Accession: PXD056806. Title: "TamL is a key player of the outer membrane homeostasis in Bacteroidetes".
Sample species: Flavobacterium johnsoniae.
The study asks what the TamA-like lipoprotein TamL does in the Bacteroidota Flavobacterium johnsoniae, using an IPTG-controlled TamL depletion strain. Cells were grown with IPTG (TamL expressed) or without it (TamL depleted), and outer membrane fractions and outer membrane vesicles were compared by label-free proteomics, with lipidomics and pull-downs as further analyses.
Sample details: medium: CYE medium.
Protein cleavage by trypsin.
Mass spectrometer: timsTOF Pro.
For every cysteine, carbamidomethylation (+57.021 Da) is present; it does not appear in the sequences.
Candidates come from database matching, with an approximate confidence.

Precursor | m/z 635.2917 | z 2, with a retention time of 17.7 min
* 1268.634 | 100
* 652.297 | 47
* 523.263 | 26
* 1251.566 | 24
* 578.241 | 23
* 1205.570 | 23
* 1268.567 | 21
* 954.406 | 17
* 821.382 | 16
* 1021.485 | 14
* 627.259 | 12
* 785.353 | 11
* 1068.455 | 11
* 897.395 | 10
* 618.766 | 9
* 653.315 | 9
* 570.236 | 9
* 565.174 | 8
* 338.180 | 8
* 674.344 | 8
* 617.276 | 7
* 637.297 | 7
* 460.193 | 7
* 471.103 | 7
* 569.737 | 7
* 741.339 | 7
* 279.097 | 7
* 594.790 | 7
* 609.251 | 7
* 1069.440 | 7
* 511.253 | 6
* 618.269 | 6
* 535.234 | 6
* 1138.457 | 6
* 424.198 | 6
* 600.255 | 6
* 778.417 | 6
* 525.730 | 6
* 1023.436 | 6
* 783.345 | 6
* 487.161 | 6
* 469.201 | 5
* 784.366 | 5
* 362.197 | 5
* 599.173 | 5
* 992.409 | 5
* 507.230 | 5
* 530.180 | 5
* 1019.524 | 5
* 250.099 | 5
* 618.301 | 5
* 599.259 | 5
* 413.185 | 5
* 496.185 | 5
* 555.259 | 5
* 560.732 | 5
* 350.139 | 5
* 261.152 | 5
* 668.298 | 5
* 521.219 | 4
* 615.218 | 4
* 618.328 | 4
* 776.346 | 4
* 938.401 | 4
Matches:
1. TM(+15.99)TVM(+15.99)LGENNK (confidence 90%)
Modifications: oxidation on M2 and oxidation on M5
Calculated monoisotopic mass: 1268.5741 Da
Mass error: -4.1 ppm
Explained intensity: 12%
Backbone bonds with an ion: 5 of 10
Protein's organism: Flavobacterium johnsoniae
Residues whose order the peaks leave open: T1-M2, L6-N9, N10-K11
Marked peaks: 261.152 y2, 350.139 b3, 511.253 y9^2+, 578.241 b5-H2O, 674.344 y6, 821.382 y7, 992.409 b9-NH3, 1021.485 y9